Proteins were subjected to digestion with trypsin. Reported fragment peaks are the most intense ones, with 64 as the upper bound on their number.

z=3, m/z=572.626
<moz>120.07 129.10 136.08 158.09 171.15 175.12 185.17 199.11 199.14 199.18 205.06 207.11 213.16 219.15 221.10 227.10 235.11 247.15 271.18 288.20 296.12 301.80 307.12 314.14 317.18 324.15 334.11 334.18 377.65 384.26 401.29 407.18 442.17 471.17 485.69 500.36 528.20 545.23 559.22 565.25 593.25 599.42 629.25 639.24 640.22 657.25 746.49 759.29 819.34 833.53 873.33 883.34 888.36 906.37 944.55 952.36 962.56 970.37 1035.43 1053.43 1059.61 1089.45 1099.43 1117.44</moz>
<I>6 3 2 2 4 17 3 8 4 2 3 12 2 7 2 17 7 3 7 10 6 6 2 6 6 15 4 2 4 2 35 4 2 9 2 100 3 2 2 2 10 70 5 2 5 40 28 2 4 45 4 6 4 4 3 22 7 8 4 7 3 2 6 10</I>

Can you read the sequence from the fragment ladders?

At charge 3+, a precursor m/z of 572.626 gives a neutral mass of 1714.856 Da.

y series (read from the C-terminus; start 19.018, water plus a proton):
y1 175.12: +156.10 = R
y2 288.20: +113.08 = L/I
y3 401.29: +113.09 = L/I
y4 500.36: +99.07 = V
y5 599.42: +99.06 = V
y6 746.49: +147.07 = F
y7 833.53: +87.04 = S
y8 962.56: +129.03 = E
y9 1059.61: +97.05 = P
Subtracting the last y ion from MH+: 656.25 = a gap, left open

In the b series, reading runs from the N-terminus and begins at a proton (1.007):
b2 324.15: +323.14 = a mass that would fit H + W
b4 528.20: +204.05 = a mass that would fit G + M(+15.99)
b5 657.25: +129.05 = E
b7 883.34: +226.09 = a mass that would fit E + P
b8 970.37: +87.03 = S
b9 1117.44: +147.07 = F

Partial sequence: [323.14 Da][204.05 Da]EPESFVVLLR. Any L could be I.

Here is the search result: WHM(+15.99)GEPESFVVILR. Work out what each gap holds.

The gap of 323.14 is WH, calculated 323.138.
The gap of 204.05 is M(+15.99)G, calculated 204.057.
The whole peptide comes to 1714.850 Da, against 1714.856 measured.

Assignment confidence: very high
Ion assignments:
y1 175.12
y2 288.20
y3 401.29
y4 500.36
y5 599.42
y6 746.49
y7 833.53
y8 962.56
y9 1059.61
b2 324.15
b4 528.20
b5 657.25
b6++ 377.65
b7 883.34
b7++ 442.17
b8 970.37
b8++ 485.69
b9 1117.44
b9++ 559.22
y1-NH3 158.09
y2-NH3 271.18
y3-NH3 384.26
y8-H2O 944.55
b5-CH4SO 593.25
b5-H2O 639.24
b7-CH4SO 819.34
b8-CH4SO 906.37
b8-H2O 952.36
b9-H2O 1099.43
a5 629.25
a9 1089.45
internal-VV-CO 171.15
internal-VI-CO 185.17
internal-EP-CO 199.11
internal-VV 199.14
internal-M(+15.99)G 205.06
internal-SF-CO 207.11
internal-VI 213.16
internal-FV-CO 219.15
internal-EP 227.10
internal-SF 235.11
internal-FV 247.15
internal-PES-H2O 296.12
internal-PES 314.14
internal-M(+15.99)GE 334.11
internal-SFV 334.18